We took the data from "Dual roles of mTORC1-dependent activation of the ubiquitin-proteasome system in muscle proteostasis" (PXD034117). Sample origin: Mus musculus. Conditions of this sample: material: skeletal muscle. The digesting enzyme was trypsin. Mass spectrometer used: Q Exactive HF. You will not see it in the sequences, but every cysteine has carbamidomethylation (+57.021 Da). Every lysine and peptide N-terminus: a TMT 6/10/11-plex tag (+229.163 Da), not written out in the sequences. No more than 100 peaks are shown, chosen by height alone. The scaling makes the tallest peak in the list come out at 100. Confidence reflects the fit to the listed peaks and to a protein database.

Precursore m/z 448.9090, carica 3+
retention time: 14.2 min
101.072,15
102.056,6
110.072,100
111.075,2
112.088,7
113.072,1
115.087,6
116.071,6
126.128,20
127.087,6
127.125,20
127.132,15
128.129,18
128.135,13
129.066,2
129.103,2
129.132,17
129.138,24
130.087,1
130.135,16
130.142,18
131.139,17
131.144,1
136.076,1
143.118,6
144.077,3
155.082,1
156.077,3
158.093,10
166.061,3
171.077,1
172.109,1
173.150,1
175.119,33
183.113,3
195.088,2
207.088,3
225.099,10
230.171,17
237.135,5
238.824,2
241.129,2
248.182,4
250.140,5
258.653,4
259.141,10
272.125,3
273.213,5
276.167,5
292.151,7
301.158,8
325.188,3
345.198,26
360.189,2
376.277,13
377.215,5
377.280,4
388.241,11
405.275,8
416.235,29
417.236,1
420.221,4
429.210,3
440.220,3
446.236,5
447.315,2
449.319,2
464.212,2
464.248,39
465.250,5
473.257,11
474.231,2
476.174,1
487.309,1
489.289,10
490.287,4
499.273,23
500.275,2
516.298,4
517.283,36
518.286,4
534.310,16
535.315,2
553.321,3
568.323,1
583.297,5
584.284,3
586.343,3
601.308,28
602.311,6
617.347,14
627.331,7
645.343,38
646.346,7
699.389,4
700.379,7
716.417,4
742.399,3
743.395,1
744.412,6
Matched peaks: 101.072 (imm Q); 110.072 (imm H); 111.075 (imm H M+1); 112.088 (imm R-NH3); 126.128 (reporter ion); 127.125 (reporter ion); 127.132 (reporter ion); 128.129 (reporter ion); 128.135 (reporter ion); 129.132 (reporter ion); 129.138 (reporter ion); 130.135 (reporter ion); 130.142 (reporter ion); 131.139 (reporter ion); 131.144 (reporter ion); 158.093 (y(1)-NH3); 175.119 (y(1)); 207.088 (int(HS-H2O)); 225.099 (int(HS)); 230.171 (tag ion); 237.135 (int(VH)); 259.141 (y(2)-NH3); 276.167 (y(2)); 292.151 (y(5)-H2O²⁺); 301.158 (y(5)²⁺); 345.198 (b(1)); 360.189 (y(3)-NH3); 377.215 (y(3)); 388.241 (a(2)); 416.235 (b(2)); 417.236 (b(2) M+1); 446.236 (y(4)-H2O); 464.248 (y(4)); 465.250 (y(4) M+1); 489.289 (a(3)); 499.273 (b(3)-H2O); 500.275 (b(3)-H2O M+1); 517.283 (b(3)); 518.286 (b(3) M+1); 583.297 (y(5)-H2O); 584.284 (y(5)-NH3); 601.308 (y(5)); 602.311 (y(5) M+1); 617.347 (a(4)); 627.331 (b(4)-H2O); 645.343 (b(4)); 646.346 (b(4) M+1); 700.379 (y(6)); 716.417 (a(5)); 744.412 (b(5))
Shortlist: {"DATQVHSTTR": "99%"}
PTMs: only the fixed ones
Chemical formula: C52[13C]4H94N17[15N]O20
Theoretical neutral mass: 1343.6996 Da
From protein: Interferon regulatory factor 2-binding protein 2 (Irf2bp2, E9Q1P8)
Residues: 426-435
Observed mass: 1343.705 Da
Residues whose order the peaks leave open: none